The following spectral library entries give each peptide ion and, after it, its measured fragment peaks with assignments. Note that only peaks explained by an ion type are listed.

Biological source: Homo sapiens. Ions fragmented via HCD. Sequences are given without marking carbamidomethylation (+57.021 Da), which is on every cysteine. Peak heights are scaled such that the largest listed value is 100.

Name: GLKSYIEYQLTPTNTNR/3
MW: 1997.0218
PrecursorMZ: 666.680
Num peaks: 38
136.075 27 imm Y
171.112 5 b2
175.119 4 y1
181.097 5 int TP-H2O
187.144 3 int LT-CO
197.128 7 int LT-H2O
199.107 3 int TP
215.139 12 int LT
223.107 6 int SY-CO
225.123 2 int IE-H2O
243.134 9 int IE
251.102 5 int SY
289.160 2 y2
292.129 11 int YQ
299.207 3 b3
351.679 14 y6(2+)
364.187 4 int SYI
386.238 2 b4
390.208 4 y3
402.203 3 y7(2+)
487.224 3 y4-NH3
493.232 3 int SYIE
504.251 12 y4
531.294 2 b5-H2O
549.302 5 b5
605.299 15 y5
662.384 6 b6
684.341 6 y6-H2O
685.329 7 y6-NH3
702.351 100 y6
773.421 2 b7-H2O
791.426 10 b7
803.399 24 y7
898.472 5 y8-H2O
916.482 12 y8
954.492 3 b8
1026.533 2 y9-H2O
1082.553 7 b9
Assignment confidence: 99%